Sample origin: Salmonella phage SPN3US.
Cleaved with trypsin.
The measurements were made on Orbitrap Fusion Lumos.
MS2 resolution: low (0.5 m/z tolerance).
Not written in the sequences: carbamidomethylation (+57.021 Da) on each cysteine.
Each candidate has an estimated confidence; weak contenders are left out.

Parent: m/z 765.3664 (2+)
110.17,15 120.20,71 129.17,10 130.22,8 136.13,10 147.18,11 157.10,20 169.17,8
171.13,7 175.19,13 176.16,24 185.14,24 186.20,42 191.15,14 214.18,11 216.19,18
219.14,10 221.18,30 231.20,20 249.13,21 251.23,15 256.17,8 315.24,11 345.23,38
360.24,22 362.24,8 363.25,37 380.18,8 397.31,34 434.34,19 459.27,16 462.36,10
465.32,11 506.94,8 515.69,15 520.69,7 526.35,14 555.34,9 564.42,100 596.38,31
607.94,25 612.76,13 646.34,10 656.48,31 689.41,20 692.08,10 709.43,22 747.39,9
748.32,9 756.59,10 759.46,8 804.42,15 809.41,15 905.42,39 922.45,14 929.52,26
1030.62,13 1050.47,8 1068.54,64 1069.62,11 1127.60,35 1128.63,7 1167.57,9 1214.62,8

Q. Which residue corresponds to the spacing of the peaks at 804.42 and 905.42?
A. The gap is 101.00, which matches threonine (T), residue mass 101.05.

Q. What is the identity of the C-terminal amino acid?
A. Lysine [K].

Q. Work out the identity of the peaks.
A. 147.18 y1 +K, 397.31 y3 +HL, 526.35 y4 +E, 689.41 y5 +Y, 804.42 y6 +D, 905.42 y7 +T, 1068.54 y8 +Y, 1167.57 y9 +V, 692.08 y11++ +TN, 249.13 b2 +FT, 363.25 b3 +N, 462.36 b4 +V, 129.17 y1-H2O, 1050.47 y8-H2O, 231.20 b2-H2O, 345.23 b3-H2O, 709.43 b6-NH3, 221.18 a2, 434.34 a4, 756.59 p-H2O++, 110.17 Imm-H, 136.13 Imm-Y, 1069.62 y8 isotope

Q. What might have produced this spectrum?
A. FTNVYTDYEHLK
Estimated confidence: 99%
Lower-ranked matches: none

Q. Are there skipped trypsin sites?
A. Zero missed sites.